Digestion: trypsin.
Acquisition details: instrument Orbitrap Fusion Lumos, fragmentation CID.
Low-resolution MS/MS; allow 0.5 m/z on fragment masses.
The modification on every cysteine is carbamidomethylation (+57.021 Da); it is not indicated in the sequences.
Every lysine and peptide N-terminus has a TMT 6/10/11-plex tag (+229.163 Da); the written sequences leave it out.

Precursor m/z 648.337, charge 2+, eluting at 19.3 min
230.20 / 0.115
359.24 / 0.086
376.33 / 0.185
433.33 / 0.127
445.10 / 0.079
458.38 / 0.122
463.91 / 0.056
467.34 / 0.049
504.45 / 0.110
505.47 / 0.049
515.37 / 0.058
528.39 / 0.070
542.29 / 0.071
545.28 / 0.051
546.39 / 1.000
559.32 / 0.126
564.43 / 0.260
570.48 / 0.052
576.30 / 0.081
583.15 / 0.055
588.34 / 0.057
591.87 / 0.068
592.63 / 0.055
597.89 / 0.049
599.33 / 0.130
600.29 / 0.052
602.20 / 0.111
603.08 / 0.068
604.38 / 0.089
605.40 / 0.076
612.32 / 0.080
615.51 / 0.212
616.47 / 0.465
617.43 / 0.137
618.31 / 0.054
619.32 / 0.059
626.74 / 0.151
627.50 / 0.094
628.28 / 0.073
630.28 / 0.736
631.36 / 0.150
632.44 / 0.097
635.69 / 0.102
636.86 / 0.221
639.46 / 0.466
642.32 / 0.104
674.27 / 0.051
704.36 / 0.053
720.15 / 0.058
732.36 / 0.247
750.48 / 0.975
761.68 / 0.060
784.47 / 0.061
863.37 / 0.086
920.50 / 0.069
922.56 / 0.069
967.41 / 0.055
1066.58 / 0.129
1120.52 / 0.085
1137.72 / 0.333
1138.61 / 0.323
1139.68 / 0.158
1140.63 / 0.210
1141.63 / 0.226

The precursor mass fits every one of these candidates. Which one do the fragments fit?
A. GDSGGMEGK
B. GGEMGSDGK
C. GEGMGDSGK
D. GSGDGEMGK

Result: D, GSGDGEMGK. Matched b and y fragment ions: 8 for A, 7 for B, 7 for C and 11 for D.

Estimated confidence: 99%
Matched peaks: 546.39 -> b4 or y3-H2O, 750.48 -> y5, 639.46 -> p-H2O++, 564.43 -> y3, 732.36 -> b6, 376.33 -> y1, 433.33 -> y2, 359.24 -> y1-NH3, 863.37 -> b7, 528.39 -> b4-H2O, 920.50 -> b8, 922.56 -> y7, 704.36 -> a6